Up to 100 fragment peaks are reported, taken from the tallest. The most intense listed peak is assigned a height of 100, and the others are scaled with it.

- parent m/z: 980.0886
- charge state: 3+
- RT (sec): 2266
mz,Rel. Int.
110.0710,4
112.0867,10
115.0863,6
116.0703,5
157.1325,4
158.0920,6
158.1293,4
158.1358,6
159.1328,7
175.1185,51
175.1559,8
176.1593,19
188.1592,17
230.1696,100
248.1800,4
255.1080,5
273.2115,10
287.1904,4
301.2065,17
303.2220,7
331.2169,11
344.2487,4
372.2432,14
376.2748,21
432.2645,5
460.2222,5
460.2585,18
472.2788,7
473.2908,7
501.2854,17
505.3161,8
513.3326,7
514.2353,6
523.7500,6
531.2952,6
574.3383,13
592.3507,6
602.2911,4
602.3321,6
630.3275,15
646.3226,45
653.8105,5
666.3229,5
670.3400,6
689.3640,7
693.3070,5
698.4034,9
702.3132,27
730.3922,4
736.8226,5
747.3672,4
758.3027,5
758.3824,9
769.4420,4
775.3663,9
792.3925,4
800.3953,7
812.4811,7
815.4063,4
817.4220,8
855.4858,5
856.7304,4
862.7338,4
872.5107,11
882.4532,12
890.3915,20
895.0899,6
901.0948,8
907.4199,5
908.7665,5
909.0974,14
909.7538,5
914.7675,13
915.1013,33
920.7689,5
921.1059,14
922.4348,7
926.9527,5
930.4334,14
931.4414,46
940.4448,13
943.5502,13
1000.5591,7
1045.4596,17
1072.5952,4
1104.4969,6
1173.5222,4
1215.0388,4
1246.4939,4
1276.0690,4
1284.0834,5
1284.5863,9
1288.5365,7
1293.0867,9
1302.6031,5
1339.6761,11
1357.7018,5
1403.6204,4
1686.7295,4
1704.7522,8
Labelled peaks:
112.0867 → imm. R-NH3
158.0920 → y1-NH3
175.1185 → y1
230.1696 → cleaved tag
303.2220 → a1
331.2169 → b1
432.2645 → a2
460.2585 → b2
472.2788 → y6 2+
523.7500 → b7 2+
531.2952 → b3
646.3226 → b4
693.3070 → b11-H2O 2+
698.4034 → internal PK[+229.1629]QD
702.3132 → b11 2+
736.8226 → b12-H3PO4 2+
747.3672 → a5
775.3663 → b5
855.4858 → y5-NH3
872.5107 → y5
890.3915 → b6
943.5502 → y6
1072.5952 → y7
1276.0690 → b19-H3PO4 2+
1403.6204 → b11
Candidate: [+229.1629]-TEADEDRGQGDS[+79.9663]S[+79.9663]EEAPK[+229.1629]QDR
Posterior probability: 99%
Mods: a TMT 6/10/11-plex tag on the N-terminus, phosphorylation on S12, phosphorylation on S13 and a TMT 6/10/11-plex tag on K18
Elemental formula: C105[13C]8H184N32[15N]2O53P2
Precursor error: +0.3 ppm
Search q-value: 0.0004
Protein's organism: Homo sapiens
Residues the ladder does not order: G8-D11, S12-E14, P17-D20

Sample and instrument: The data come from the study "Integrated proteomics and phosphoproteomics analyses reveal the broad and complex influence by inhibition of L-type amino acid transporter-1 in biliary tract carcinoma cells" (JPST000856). Organism(s): Homo sapiens. Sample conditions: strain: KKU-100; material: biliary tract cancer cells; extract: IMAC phosphopeptide enrichment. Enzyme: trypsin. The instrument used was Q Exactive.